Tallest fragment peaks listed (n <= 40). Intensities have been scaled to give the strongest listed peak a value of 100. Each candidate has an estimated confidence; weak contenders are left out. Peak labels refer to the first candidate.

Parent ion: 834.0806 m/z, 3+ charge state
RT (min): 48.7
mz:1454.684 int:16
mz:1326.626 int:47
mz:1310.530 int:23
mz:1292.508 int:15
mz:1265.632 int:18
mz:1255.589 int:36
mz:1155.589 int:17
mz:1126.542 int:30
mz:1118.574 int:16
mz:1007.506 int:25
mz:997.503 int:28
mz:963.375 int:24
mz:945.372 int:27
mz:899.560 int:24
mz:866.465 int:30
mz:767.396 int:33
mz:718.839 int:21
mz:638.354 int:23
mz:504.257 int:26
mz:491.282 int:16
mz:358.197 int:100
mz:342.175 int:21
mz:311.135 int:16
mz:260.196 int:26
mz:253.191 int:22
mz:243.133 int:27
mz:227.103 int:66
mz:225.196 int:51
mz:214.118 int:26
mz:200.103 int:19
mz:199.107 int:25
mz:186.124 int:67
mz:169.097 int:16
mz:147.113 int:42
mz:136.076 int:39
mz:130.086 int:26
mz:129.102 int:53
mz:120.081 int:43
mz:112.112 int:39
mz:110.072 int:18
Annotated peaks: Imm-H = 110.072, a1 = 112.112, Imm-F = 120.081, y1-H2O = 129.102, y1-NH3 = 130.086, y1 = 147.113, a2 = 225.196, b2 = 253.191, y2 = 260.196, internal-LNN = 342.175, b9 2+ = 504.257, b9 = 1007.506, y10 = 1118.574, y11 = 1265.632
Interpretation: [Delta:H(2)C(2)]-ILNNGHAFNVEFDDSQDKAVLK 0.35; another sequence or form 0.65
Measured neutral mass: 2499.220 Da

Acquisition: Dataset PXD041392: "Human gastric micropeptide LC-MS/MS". This sample is of Homo sapiens origin. Experimental condition: extract: 3-10 kDa ultrafiltration fraction. The enzyme used for digestion was trypsin. Acquired on Orbitrap Fusion Lumos with HCD.